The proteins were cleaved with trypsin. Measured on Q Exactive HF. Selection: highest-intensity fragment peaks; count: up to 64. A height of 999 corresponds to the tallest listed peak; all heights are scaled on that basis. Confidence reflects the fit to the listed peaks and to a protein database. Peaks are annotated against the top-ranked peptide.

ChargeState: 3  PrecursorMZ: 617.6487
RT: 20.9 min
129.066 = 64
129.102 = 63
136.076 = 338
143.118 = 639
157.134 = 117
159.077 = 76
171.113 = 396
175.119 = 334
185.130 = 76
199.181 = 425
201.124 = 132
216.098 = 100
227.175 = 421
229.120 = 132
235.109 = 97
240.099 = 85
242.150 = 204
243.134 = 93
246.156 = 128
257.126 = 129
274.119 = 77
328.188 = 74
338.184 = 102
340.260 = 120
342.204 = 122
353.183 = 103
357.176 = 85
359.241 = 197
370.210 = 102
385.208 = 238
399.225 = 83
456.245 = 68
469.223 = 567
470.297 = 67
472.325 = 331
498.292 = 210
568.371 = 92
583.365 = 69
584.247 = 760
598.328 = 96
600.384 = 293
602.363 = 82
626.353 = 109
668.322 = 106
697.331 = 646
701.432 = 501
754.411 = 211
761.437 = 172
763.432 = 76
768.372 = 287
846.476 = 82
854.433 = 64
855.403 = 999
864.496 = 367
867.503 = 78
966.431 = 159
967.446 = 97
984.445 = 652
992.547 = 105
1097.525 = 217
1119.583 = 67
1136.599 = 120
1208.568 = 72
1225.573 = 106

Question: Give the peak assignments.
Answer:
175.119  y1
338.184  y2
469.223  y3
584.247  y4
697.331  y5
768.372  y6
855.403  y7
984.445  y8
1097.525  y9
1225.573  y10
171.113  b2
385.208  b4
498.292  b5
626.353  b6
754.411  b7
867.503  b8
966.431  y8-H2O
1208.568  y10-NH3
668.322  y11-H2O^2+
1136.599  b11-H2O
143.118  a2
470.297  a5
157.134  AL-CO internal
159.077  SA internal
185.130  AL internal
201.124  DI-CO internal
229.120  DI internal
242.150  IQ internal
243.134  LE internal
257.126  QQ internal
328.188  VDI internal
357.176  DIQ internal
370.210  IQQ internal
456.245  VDIQ internal
136.076  immonium Y

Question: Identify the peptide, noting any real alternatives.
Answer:
  AVVDIQQLESALDMYR: 99%

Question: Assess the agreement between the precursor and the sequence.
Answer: theoretical_mz=617.6487; error=-0.1 ppm.

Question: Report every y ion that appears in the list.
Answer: y1, y2, y3, y4, y5, y6, y7, y8, y9 and y10.

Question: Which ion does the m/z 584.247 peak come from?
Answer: m/z 584.247, ion y4, the last 4 residues (DMYR), charge 1+.